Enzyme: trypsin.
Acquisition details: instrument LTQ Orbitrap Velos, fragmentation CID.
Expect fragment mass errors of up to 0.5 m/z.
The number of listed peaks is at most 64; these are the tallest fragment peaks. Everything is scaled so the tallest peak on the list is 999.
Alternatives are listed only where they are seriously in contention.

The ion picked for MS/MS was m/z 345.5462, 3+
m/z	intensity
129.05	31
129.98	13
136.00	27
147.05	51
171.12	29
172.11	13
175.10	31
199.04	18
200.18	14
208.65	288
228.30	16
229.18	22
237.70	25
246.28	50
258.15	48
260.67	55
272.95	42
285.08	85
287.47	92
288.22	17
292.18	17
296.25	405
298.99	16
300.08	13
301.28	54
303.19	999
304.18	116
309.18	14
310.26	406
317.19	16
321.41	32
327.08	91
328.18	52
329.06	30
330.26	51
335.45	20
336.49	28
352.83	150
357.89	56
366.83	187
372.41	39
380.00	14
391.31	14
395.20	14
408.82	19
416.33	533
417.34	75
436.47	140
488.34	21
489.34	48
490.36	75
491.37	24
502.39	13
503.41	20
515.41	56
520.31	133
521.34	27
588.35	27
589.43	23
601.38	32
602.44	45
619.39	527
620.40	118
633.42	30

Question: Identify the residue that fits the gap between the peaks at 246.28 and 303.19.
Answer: Here the gap is 56.91, a match for glycine (G) with its residue mass of 57.02.

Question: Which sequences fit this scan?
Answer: {"YKVEVIGVK": "99%"}

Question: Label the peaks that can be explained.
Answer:
303.19,y3
416.33,y4
619.39,b5
310.26,b5++
208.65,y4++
366.83,b6++
436.47,y8++
520.31,b4
620.40,b5 isotope
417.34,y4 isotope
515.41,y5
260.67,b4++
147.05,y1
246.28,y2
372.41,y7++
601.38,b5-H2O
521.34,b4 isotope
229.18,y2-NH3

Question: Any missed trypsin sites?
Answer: Missed cleavage count: 1; located after K2.

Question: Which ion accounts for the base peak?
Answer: The identity of the m/z 303.19 peak is y3: the last 3 residues (GVK), charge 1+.

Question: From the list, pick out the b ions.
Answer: b4, b5 and b6.